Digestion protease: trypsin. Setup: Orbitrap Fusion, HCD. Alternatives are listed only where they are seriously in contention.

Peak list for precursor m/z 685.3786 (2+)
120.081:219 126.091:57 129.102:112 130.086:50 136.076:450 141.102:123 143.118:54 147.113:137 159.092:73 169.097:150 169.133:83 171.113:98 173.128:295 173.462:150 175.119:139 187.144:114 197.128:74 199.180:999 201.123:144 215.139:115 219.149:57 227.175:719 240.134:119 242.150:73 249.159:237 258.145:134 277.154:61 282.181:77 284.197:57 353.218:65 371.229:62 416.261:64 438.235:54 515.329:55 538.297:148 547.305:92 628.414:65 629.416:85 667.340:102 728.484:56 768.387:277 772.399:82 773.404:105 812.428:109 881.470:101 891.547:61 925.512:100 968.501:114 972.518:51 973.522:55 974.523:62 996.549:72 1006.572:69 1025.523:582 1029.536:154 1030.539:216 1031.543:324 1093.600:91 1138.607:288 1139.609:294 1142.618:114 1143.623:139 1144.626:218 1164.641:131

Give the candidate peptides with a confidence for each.
LYPALFNLYQK (prob. 99%)

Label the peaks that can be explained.
120.081,immonium F
129.102,y1-H2O+
130.086,y1-NH3+
136.076,immonium Y
147.113,y1+
249.159,a2+
258.145,y2-NH3+
277.154,b2+
438.235,y3+
547.305,y9++
812.428,y6+
925.512,y7+
996.549,y8+
1093.600,y9+